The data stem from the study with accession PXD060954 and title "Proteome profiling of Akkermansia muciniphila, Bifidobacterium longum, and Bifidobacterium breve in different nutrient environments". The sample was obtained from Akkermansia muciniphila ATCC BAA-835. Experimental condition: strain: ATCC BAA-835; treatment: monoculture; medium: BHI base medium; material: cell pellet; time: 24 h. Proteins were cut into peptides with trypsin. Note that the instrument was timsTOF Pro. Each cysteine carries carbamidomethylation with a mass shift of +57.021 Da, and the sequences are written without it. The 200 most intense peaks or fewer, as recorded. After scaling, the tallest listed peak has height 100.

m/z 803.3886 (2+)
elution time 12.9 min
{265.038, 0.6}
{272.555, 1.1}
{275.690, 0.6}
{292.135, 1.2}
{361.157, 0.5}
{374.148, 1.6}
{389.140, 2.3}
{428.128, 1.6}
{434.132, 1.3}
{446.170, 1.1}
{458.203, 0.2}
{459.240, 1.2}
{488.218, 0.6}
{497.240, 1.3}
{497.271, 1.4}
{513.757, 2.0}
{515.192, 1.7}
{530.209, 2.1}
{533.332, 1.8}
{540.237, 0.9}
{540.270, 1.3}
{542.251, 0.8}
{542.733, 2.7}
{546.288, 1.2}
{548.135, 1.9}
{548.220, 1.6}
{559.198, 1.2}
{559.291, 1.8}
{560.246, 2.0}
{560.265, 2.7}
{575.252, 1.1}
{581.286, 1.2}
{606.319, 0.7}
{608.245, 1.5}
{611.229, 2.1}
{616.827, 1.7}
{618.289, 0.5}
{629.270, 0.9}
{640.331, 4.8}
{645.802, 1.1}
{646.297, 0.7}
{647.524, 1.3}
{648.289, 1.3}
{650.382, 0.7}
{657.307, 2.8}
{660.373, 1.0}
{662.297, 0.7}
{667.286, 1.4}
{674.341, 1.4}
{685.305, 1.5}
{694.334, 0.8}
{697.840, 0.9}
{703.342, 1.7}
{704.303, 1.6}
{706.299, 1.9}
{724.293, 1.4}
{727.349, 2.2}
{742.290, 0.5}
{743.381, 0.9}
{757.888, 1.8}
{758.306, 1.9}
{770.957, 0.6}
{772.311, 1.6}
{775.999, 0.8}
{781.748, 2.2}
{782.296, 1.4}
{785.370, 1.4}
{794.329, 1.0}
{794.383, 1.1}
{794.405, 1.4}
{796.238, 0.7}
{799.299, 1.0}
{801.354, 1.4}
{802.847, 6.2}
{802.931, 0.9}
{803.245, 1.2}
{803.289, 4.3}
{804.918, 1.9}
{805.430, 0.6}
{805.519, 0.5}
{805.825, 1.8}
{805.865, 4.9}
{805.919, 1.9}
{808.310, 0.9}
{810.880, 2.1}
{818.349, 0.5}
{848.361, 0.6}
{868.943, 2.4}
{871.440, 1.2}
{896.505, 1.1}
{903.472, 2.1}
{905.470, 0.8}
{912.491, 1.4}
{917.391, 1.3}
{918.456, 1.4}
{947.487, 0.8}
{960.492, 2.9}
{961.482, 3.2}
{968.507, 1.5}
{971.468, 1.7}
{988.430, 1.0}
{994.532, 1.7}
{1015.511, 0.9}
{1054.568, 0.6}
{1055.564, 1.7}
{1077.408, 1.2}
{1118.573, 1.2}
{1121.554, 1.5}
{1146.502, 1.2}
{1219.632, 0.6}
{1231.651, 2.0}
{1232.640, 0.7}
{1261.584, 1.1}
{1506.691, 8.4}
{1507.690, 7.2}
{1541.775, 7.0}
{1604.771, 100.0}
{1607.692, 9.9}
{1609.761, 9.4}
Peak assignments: 1506.691 y14 | 1507.690 y14 isotope | 960.492 y9 | 903.472 y8 | 1231.651 y12 | 685.305 b7-H2O | 1118.573 y11 | 575.252 b5 | 794.383 precursor-H2O++ | 629.270 b6-NH3 | 488.218 b4 | 1054.568 y11-CH4SO
Top hit: VN[Deamidated]CISAGPM[Oxidation]QTLAAR
P(correct): 0.55